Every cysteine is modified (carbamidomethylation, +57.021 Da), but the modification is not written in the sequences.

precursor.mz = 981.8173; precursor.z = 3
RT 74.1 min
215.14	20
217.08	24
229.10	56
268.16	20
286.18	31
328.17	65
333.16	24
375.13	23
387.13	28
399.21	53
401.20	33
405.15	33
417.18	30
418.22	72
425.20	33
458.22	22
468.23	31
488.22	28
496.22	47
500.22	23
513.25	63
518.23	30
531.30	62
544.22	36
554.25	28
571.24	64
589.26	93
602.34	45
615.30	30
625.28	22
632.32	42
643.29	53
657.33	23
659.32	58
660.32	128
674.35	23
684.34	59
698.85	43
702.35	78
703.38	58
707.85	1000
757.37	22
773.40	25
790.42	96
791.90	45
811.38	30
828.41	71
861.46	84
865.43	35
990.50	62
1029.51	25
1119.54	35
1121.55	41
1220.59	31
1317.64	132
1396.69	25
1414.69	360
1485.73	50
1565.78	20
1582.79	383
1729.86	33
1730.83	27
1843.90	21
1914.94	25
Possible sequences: no peptide assigned
Observed mass: 2942.430 Da

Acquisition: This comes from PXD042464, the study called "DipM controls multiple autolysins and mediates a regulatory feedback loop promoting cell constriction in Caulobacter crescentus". Organism(s): Caulobacter vibrioides. Experimental condition: strain: NA1000 derivative; material: cells; extract: anti-FLAG co-immunoprecipitation after formaldehyde crosslinking. Protein cleavage by trypsin. Acquisition details: instrument Q Exactive Plus, fragmentation HCD.